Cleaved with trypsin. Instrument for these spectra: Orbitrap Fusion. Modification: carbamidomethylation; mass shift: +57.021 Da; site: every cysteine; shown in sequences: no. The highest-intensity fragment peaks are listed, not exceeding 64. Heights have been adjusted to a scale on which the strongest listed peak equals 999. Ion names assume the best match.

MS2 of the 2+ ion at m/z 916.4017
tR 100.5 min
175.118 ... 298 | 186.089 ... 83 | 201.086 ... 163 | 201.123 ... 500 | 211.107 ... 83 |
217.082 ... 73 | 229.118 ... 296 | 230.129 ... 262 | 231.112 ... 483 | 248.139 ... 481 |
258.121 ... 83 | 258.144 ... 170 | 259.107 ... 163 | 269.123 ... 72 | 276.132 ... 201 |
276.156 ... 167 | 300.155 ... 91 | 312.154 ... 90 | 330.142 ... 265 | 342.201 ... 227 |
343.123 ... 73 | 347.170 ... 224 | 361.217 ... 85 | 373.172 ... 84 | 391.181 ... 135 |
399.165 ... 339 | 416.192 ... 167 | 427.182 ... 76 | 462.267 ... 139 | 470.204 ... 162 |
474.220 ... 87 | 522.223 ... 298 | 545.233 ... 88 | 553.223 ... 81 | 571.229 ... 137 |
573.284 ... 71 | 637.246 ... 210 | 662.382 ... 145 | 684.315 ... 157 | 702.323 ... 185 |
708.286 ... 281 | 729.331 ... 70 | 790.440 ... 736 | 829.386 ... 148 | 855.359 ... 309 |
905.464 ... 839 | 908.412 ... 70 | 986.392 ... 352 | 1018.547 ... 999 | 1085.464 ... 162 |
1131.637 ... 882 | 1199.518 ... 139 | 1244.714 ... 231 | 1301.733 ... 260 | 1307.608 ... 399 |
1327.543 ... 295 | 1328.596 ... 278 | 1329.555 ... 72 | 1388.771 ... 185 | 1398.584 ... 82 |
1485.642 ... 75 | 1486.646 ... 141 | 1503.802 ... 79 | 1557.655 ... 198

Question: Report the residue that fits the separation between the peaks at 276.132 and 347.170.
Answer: A difference of 71.038 is observed; it matches alanine (A), residue mass 71.037.

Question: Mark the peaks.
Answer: [(276.156, "y2 +EK"), (391.181, "y3 +D"), (522.223, "y4 +M"), (637.246, "y5 +D"), (708.286, "y6 +A"), (855.359, "y7 +F"), (986.392, "y8 +M"), (1085.464, "y9 +V"), (1199.518, "y10 +N"), (1327.543, "y12 +GA"), (1398.584, "y13 +A"), (1485.642, "y14 +S"), (276.132, "b2 +QF"), (347.170, "b3 +A"), (258.144, "y2-H2O"), (373.172, "y3-H2O"), (258.121, "b2-H2O"), (259.107, "b2-NH3"), (330.142, "b3-NH3"), (416.192, "b4-H2O"), (545.233, "b6-NH3"), (729.331, "b8-H2O"), (829.386, "b9-NH3"), (248.139, "a2")]

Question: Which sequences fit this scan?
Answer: QFASAGANVMFADMDEK
Probability correct: 99%
Probable second peptide in the scan: EVTDSGLLLDGATVTSVR, 2+, precursor 916.98. Ions: y1 175.118, b2 229.118, y3 361.217, y4 462.267, y6 662.382, y8 790.440, y9 905.464, y10 1018.547, y11 1131.637, y12 1244.714, y13 1301.733, y14 1388.771, y15 1503.802